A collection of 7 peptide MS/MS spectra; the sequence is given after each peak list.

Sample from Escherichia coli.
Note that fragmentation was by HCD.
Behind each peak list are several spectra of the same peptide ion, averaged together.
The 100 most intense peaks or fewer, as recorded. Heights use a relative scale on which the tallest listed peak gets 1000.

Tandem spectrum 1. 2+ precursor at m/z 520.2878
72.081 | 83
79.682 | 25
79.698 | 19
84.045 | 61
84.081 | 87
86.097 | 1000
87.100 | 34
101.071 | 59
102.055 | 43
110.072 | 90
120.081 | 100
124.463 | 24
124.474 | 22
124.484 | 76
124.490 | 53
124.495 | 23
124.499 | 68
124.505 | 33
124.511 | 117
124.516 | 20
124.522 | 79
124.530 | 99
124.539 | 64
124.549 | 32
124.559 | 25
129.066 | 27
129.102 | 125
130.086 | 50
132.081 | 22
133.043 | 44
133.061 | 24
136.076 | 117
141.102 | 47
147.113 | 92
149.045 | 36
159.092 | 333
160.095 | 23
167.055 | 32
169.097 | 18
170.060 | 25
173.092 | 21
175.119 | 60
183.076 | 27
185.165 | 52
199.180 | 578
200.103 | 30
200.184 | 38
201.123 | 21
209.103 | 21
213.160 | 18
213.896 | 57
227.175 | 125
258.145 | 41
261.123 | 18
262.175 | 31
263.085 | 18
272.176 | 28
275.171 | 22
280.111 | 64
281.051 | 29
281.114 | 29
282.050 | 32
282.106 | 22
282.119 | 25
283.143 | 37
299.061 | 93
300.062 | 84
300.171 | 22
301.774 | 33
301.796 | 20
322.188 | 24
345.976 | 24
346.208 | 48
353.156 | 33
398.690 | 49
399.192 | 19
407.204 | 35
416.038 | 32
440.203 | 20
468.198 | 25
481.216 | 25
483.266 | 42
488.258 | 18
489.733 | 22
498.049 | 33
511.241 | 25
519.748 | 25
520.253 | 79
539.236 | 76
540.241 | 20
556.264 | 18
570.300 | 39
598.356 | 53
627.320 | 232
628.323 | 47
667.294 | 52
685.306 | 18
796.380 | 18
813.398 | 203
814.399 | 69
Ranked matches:
  LLWGSHAQK [99%]
Explained intensity: 58%; Protein match: Uracil-DNA glycosylase (ung, P12295); Protein's organism: Escherichia coli
Fragment assignments: 86.097: imm L/I, 199.180: a2, 159.092: imm W, 627.320: y6, 813.398: y7, 227.175: b2, 129.102: y1-H2O, 147.113: y1, 110.072: imm H, 84.081: imm K-NH3, 814.399: y7 isotope, 84.045: imm Q-NH3, 101.071: imm Q, 130.086: y1-NH3, 398.690: y7-NH3^2, 346.208: y3, 628.323: y6 isotope, 483.266: y4, 258.145: y2-NH3, 570.300: y5, 200.184: a2 isotope, 407.204: y7^2, 87.100: imm L/I isotope, 353.156: int GSHA, 200.103: int AQ, 272.176: int LW-CO, 468.198: int WGSH, 282.119: int GSH, 160.095: imm W isotope, 275.171: y2, 300.171: int LW, 209.103: int HA, 399.192: y7-NH3^2 isotope, 796.380: y7-NH3

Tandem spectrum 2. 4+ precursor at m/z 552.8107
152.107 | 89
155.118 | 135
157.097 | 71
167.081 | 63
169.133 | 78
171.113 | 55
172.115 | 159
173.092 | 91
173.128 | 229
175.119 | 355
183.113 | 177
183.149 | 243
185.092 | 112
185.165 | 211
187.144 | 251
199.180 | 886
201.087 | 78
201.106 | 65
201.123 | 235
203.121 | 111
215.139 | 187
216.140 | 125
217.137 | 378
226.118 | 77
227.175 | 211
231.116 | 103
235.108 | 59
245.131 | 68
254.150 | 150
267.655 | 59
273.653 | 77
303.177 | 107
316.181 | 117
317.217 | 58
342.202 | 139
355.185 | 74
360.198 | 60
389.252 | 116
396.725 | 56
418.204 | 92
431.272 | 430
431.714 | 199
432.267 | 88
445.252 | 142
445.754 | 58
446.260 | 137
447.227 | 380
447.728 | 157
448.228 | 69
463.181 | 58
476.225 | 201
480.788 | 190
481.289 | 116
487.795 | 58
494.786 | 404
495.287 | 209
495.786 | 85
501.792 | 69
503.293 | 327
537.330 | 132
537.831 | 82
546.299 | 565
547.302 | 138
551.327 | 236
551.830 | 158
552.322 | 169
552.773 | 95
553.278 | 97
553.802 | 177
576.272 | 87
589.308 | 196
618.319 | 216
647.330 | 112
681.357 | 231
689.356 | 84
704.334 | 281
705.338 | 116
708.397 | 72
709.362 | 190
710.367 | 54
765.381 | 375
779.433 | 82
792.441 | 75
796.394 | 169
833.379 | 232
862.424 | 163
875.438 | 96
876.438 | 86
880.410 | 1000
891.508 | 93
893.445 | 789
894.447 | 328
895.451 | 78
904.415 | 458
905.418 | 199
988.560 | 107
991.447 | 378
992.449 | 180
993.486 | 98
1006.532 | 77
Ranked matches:
  LTPPAGKPMPIVIPSYN(deam)GARK [90%]
Explained intensity: 24%; Protein match: Uncharacterized protein YbiB (ybiB, P30177); Protein's organism: Escherichia coli
Fragment assignments: 893.445: y8, 546.299: y5, 431.272: y4, 447.227: y8^2, 894.447: y8 isotope, 187.144: a2, 709.362: y6, 215.139: b2, 796.394: y7, 447.728: y8^2 isotope, 547.302: y5 isotope, 875.438: y8-H2O, 876.438: y8-H2O isotope, 895.451: y8 2nd isotope, 1006.532: y9, 226.118: int PAG, 273.653: y5^2, 355.185: y6^2, 448.228: y8^2 2nd isotope, 463.181: int PSYN(deam), 710.367: y6 isotope

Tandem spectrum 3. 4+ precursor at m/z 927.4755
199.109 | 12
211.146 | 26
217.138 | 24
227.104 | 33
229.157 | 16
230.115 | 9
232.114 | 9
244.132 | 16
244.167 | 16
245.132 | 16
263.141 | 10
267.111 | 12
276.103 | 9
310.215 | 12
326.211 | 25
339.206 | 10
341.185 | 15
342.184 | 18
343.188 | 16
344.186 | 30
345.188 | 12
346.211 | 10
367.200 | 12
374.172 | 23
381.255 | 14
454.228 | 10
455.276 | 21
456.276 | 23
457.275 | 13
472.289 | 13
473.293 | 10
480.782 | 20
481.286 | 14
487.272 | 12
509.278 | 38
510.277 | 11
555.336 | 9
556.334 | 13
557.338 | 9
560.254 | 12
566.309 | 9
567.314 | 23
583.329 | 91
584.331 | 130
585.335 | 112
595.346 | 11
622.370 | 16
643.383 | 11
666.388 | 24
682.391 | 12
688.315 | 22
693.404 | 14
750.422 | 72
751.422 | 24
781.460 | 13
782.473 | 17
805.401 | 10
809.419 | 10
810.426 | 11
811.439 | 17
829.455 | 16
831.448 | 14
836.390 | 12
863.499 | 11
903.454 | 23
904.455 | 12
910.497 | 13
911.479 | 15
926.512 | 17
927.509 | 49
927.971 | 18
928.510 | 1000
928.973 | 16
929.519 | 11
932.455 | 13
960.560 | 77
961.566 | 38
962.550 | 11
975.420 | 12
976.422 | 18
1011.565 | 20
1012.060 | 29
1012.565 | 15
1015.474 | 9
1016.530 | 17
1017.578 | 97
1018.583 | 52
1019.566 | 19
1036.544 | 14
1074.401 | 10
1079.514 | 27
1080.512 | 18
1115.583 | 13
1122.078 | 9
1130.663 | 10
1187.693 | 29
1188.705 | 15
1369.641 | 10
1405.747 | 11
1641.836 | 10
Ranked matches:
  LSSYPHPKLM(ox)PEFWQFPTVSMGLGPIGAIYQAK [85%]
  LSSYPHPKLMPEFWQFPTVSM(ox)GLGPIGAIYQAK [5%]
Explained intensity: 25%; Protein match: Pyruvate dehydrogenase E1 component (aceE, P0AFG8); Protein's organism: Escherichia coli
Fragment assignments (best match): 1017.578: y10, 583.329: int PKLM(ox)P, 960.560: y9, 750.422: y7, 1018.583: y10 isotope, 509.278: y4, 961.566: y9 isotope, 1187.693: y12, 751.422: y7 isotope, 374.172: int PEF, 688.315: int PEFWQ, 480.782: y9^2, 622.370: y5, 911.479: precursor-CH4SO^4, 1188.705: y12 isotope, 381.255: int LGPI, 693.404: y6, 481.286: y9^2 isotope, 910.497: b8, 367.200: y7-NH3^2, 560.254: int PEFW, 510.277: y4 isotope, 1405.747: y14, 863.499: y8, 1130.663: y11, 346.211: y3, 339.206: int PIGA, 276.103: int SMG

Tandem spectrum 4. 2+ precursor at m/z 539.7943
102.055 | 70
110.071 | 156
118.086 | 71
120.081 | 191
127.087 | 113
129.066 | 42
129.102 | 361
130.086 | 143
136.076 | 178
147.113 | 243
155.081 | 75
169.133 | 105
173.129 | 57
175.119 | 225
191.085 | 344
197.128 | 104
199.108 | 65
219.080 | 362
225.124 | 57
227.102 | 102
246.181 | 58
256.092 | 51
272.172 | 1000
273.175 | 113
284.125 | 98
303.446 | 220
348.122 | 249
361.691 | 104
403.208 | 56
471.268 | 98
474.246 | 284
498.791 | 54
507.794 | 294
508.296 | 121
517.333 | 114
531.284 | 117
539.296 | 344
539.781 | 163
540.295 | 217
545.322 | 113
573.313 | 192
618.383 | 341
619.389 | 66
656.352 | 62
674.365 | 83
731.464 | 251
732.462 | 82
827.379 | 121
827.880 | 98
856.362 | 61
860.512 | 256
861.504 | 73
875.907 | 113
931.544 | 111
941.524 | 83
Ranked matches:
  M(ox)AEITASLVK [99%]
Explained intensity: 43%; Protein match: Elongation factor Ts (tsf, P0A6P1); Protein's organism: Escherichia coli
Fragment assignments: 219.080: b2, 129.102: y1-H2O, 191.085: a2, 618.383: y6, 507.794: precursor-CH4SO^2, 860.512: y8, 731.464: y7, 348.122: b3, 147.113: y1, 130.086: y1-NH3, 508.296: precursor-CH4SO^2 isotope, 531.284: precursor-NH3^2, 517.333: y5, 931.544: y9, 284.125: b3-CH4SO, 732.462: y7 isotope, 155.081: b2-CH4SO, 861.504: y8 isotope, 102.055: imm E, 619.389: y6 isotope, 246.181: y2

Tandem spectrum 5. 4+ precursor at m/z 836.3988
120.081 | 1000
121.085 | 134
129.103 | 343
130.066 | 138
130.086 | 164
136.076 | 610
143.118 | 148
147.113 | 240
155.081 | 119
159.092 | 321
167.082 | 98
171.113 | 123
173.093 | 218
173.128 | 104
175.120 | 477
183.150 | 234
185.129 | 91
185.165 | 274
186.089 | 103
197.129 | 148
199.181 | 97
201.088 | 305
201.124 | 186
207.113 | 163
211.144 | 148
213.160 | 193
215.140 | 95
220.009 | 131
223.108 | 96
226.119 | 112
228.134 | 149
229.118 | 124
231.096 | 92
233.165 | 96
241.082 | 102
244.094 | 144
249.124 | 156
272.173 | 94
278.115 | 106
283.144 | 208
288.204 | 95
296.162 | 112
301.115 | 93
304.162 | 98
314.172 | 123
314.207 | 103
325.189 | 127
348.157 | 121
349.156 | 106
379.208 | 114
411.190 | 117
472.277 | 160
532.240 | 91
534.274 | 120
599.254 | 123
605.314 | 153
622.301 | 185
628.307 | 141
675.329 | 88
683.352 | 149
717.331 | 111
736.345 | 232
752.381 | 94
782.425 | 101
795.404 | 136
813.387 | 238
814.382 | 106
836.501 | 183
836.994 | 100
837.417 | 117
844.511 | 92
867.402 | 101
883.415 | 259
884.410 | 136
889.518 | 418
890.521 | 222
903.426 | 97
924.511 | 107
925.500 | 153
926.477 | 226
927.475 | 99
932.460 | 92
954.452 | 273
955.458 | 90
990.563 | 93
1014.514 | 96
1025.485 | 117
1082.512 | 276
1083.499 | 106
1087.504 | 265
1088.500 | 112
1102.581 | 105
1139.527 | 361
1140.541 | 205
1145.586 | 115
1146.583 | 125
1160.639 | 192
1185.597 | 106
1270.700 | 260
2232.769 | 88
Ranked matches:
  LNREDQGISFTEFSYNLLQGYDFAC(cam)LNK [90%]
Explained intensity: 29%; Protein match: Tyrosine--tRNA ligase (tyrS, P0AGJ9); Protein's organism: Escherichia coli
Fragment assignments: 120.081: imm F, 136.076: imm Y, 129.103: y1-H2O, 1087.504: y9, 147.113: y1, 813.387: b7, 926.477: b8, 622.301: b11-H2O^2, 130.086: y1-NH3, 605.314: y5, 228.134: b2, 628.307: b5, 121.085: imm F isotope, 534.274: y4, 1088.500: y9 isotope, 814.382: b7 isotope, 1083.499: y18-NH3^2, 349.156: int QGY, 867.402: y7, 927.475: b8 isotope, 903.426: y15^2, 752.381: y6, 301.115: int DQG

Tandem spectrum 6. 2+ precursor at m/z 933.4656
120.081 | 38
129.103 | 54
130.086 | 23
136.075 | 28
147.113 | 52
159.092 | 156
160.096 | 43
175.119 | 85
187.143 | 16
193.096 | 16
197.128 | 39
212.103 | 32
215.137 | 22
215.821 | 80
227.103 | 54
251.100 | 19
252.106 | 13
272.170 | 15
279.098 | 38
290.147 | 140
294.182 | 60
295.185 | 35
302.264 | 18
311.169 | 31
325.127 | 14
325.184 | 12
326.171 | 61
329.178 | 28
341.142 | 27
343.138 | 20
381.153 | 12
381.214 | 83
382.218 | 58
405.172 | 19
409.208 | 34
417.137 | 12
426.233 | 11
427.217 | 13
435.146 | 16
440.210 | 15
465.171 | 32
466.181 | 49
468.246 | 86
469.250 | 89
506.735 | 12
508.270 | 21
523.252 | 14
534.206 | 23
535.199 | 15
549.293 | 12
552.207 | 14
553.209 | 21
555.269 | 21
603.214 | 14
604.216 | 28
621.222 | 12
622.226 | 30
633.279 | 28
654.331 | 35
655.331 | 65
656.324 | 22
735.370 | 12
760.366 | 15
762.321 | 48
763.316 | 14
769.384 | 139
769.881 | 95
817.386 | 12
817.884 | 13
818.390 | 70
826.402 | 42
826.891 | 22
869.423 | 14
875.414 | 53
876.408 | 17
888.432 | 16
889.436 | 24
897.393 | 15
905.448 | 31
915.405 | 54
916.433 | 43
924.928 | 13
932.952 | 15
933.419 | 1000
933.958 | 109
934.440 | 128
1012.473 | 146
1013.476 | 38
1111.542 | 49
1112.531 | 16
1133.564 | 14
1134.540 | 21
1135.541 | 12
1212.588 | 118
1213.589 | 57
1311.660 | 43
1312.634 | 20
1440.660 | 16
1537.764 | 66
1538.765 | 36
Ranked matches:
  LTNPEVTVHLEVEDDR [99%]
Explained intensity: 38%
Fragment assignments: 1012.473: y8, 290.147: y2, 769.384: y13^2, 1212.588: y10, 769.881: y13^2 isotope, 175.119: y1, 1537.764: y13, 326.171: int PEV, 1213.589: y10 isotope, 227.103: int PE, 875.414: y7, 1111.542: y9, 762.321: y6, 1311.660: y11, 826.402: y14^2, 197.128: b2-H2O, 1013.476: y8 isotope, 1538.765: y13 isotope, 654.331: b6, 409.208: b4-NH3, 212.103: int NP, 311.169: b3-H2O, 329.178: b3, 633.279: y5, 341.142: int NPE, 534.206: y4, 826.891: y14^2 isotope, 215.137: b2, 656.324: y11^2, 555.269: b5, 405.172: y3, 876.408: y7 isotope, 1112.531: y9 isotope, 1440.660: y12, 187.143: a2, 440.210: int NPEV, 760.366: y13-H2O^2, 763.316: y6 isotope, 924.928: precursor-NH3^2, 817.884: y14-H2O^2 isotope, 427.217: int PEVT, 506.735: y8^2, 817.386: y14-H2O^2, 426.233: b4

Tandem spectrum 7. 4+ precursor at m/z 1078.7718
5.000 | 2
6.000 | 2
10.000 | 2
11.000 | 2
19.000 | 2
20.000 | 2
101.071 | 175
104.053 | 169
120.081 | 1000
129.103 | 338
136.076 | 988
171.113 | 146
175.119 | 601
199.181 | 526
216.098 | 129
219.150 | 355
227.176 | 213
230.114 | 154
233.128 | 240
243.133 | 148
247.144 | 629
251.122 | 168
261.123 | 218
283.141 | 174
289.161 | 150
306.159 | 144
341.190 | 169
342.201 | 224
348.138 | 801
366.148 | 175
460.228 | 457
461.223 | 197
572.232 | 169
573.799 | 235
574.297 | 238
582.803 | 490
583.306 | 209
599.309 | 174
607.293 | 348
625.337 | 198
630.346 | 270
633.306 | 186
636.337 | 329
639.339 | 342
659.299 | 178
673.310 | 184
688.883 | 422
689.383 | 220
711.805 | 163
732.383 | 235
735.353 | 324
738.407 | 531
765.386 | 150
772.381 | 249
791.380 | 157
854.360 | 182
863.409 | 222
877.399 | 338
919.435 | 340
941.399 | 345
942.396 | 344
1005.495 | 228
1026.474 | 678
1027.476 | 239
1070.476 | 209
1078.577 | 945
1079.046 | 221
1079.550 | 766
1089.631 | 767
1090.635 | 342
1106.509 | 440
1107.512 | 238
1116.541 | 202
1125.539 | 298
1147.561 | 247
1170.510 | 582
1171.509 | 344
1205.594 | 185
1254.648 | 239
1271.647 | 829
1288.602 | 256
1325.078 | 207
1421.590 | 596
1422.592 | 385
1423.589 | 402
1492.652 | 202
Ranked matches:
  MFSIPGYSSPGQLLDPETNINIGTSYLQYVYQQFGNNR [90%]
Explained intensity: 33%; Protein match: Soluble lytic murein transglycosylase (slt, P0AGC3); Protein's organism: Escherichia coli
Fragment assignments: 120.081: imm F, 136.076: imm Y, 348.138: b3-H2O, 1026.474: y8, 175.119: y1, 460.228: y4, 1106.509: b11-H2O, 607.293: y5, 735.353: y6, 1125.539: y9, 1288.602: y10, 1027.476: y8 isotope, 1107.512: b11-H2O isotope, 342.201: int LLD, 863.409: y7, 461.223: b4-H2O, 633.306: b6, 366.148: b3, 101.071: imm Q, 283.141: int PGQ, 104.053: imm M, 251.122: a2, 289.161: y2, 765.386: y12^2